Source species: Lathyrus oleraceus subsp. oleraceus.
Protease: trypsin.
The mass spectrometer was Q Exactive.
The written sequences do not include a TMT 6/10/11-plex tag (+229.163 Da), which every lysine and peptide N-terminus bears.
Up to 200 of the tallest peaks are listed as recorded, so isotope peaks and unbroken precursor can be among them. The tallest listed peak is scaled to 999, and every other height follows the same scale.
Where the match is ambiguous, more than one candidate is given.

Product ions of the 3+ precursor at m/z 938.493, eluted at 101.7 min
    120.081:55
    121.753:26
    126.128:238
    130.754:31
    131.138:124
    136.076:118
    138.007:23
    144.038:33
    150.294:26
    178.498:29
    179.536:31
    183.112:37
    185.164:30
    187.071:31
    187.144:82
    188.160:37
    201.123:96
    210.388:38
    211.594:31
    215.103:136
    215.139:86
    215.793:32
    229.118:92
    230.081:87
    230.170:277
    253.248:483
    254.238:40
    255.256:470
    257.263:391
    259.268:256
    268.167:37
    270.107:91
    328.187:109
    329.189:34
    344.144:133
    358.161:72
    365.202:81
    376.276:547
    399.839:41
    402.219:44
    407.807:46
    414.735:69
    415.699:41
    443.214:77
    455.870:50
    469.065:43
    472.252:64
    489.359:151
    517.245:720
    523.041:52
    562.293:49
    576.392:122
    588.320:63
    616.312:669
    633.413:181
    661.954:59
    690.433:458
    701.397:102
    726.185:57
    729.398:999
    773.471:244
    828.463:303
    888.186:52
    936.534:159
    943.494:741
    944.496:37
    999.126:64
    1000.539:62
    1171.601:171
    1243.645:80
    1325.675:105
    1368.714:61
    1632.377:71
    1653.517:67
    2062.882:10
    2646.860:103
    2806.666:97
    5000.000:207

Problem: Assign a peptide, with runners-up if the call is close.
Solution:
1. GDDVIVDLDATLEDLYM(+15.99)GGSLK (confidence 0.99)

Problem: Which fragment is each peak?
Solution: y1+ (376.28), y2+ (489.36), y3+ (576.39), y4+ (633.41), y5+ (690.43), y7+ (1000.54), b2+ (402.22), b3+ (517.25), b4+ (616.31), b5+ (729.40), b6+ (828.46), b7+ (943.49), b9+ (1171.60), y6-CH4SO+ (773.47), y7-CH4SO+ (936.53), b11-H2O+ (1325.68), a4+ (588.32), internal SL-H2O (183.11), internal DA (187.07), internal TL-CO (187.14), internal SL (201.12), internal DV (215.10), internal TL (215.14), internal DL (229.12), internal DVI (328.19), internal DLD (344.14), internal LED (358.16), internal DDVI (443.21), immonium Y (136.08), tag ion (230.17), tag reporter (126.13), tag reporter (131.14), internal DVI isotope (329.19), b7+ isotope (944.50)

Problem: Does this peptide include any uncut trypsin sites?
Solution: It has none.